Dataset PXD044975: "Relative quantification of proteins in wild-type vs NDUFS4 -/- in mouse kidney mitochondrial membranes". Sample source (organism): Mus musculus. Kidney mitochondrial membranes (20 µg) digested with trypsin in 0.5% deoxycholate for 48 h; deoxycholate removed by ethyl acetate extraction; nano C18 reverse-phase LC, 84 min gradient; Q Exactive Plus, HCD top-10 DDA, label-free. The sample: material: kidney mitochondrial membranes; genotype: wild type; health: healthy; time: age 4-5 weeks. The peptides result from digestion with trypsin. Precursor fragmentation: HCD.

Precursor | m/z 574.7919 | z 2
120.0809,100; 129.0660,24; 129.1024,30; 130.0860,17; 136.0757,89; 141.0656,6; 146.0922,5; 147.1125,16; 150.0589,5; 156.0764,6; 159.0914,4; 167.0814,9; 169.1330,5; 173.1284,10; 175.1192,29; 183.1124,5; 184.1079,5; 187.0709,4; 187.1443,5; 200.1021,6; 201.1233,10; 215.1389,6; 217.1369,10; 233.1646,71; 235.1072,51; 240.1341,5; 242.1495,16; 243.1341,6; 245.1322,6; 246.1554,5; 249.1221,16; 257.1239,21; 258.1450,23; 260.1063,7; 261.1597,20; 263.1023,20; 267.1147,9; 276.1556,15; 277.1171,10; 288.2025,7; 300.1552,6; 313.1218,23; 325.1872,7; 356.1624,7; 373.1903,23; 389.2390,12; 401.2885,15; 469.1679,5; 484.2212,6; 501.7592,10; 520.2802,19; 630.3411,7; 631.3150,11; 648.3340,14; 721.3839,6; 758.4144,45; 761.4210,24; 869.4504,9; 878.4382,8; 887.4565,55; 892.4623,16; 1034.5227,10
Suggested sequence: GAQMLQMLEK, 99%
Chemical formula: C48H85N13O15S2 | Calculated mass: 1147.5730 Da | Precursor mass error: -3.2 ppm | Bond coverage: 8 of 9 | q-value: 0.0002 | Organism: Mus musculus | Termini: one end was not made by the enzyme
Fragment assignments: 129.0660 b2, 129.1024 y1-H2O, 130.0860 y1-NH3, 147.1125 y1, 257.1239 b3, 258.1450 y2-H2O, 276.1556 y2, 373.1903 int QML, 389.2390 y3, 484.2212 b5-NH3, 501.7592 y8-H2O++, 520.2802 y4, 631.3150 y5-NH3, 648.3340 y5, 761.4210 y6, 892.4623 y7